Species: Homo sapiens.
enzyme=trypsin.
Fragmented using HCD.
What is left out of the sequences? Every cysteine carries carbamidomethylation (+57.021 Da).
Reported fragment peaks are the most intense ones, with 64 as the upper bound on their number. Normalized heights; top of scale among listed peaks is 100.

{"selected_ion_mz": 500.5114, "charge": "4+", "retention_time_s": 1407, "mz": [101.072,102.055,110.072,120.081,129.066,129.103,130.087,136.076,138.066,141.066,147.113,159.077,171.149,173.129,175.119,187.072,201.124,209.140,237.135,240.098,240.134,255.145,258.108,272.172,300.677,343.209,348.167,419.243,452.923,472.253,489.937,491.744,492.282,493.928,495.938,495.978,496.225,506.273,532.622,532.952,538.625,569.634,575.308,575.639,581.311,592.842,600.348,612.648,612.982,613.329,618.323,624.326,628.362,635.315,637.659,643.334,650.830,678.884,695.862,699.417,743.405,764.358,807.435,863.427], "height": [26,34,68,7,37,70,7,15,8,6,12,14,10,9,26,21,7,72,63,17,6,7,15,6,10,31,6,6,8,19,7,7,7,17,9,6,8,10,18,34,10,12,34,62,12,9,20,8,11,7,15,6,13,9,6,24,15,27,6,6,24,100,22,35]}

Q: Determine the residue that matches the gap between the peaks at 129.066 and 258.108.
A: The difference is 129.042, which corresponds to glutamate (E), residue mass 129.043.

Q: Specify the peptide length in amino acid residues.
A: Residue count: 18.

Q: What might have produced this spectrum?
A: AGEQQETASRELVKEPAR
How sure: 98%

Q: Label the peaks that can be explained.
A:
101.072 a2+
102.055 imm(E)
129.066 b2+
175.119 y1+
240.098 b3-H2O+
258.108 b3+
300.677 y5++
343.209 y3+
419.243 y11+++
452.923 y12+++
472.253 y4+
495.938 y13+++
538.625 y14+++
581.311 y15+++
592.842 y10++
600.348 y5+
624.326 y16+++
628.362 y11++
643.334 y17+++
678.884 y12++
699.417 y6+
743.405 y13++
807.435 y14++

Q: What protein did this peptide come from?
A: Nuclear mitotic apparatus protein 1 (NUMA1, Q14980), residues 926 to 943.

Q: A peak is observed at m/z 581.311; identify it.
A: At m/z 581.311: y15+++, corresponding to the last 15 residues (QQETASRELVKEPAR), charge 3+.

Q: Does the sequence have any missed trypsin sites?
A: Missed cleavages: 2; C-terminal to R10 and K14.